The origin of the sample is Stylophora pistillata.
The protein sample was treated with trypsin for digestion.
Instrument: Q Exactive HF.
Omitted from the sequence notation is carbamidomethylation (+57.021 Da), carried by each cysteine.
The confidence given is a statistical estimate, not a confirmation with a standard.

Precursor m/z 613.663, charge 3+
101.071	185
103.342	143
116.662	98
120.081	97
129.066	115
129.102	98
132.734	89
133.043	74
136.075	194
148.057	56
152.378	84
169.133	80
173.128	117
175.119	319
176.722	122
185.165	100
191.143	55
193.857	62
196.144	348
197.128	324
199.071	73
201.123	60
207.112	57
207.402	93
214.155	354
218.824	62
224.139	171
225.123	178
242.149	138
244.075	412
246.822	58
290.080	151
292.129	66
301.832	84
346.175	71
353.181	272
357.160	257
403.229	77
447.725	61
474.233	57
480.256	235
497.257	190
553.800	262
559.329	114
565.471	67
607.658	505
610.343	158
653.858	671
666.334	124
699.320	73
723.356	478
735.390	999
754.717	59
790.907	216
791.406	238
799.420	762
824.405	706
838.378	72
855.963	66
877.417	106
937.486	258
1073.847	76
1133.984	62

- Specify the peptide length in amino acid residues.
  It contains 15 residues.

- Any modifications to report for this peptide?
  No modifications to list.

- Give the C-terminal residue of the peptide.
  R, arginine.

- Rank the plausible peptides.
  QIQYSIIVYGDRVER
Assignment confidence: firm, 99%

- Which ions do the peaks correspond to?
  y12^2 (735.390) | y13^2 (799.420) | y11^2 (653.858) | precursor-H2O^3 (607.658) | a2 (214.155) | y1 (175.119) | b3-NH3 (353.181) | y9^2 (553.800) | y13-NH3^2+i (791.406) | y13-NH3^2 (790.907) | Imm-Y (136.075) | y8^2 (497.257) | a1 (101.071) | b2-NH3 (225.123) | b2-H2O (224.139) | y10^2 (610.343) | b2 (242.149) | int SI-CO (173.128) | y4 (559.329) | y7-NH3 (877.417) | y3 (403.229) | int QY (292.129) | y14^2 (855.963) | y7^2 (447.725) | int SI (201.123)

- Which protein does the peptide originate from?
  Hemicentin-1 (HMCN1, A0A2B4SKM3), residues 493 to 507.

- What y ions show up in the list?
  y1, y3, y4, y7, y8, y9, y10, y11, y12, y13 and y14.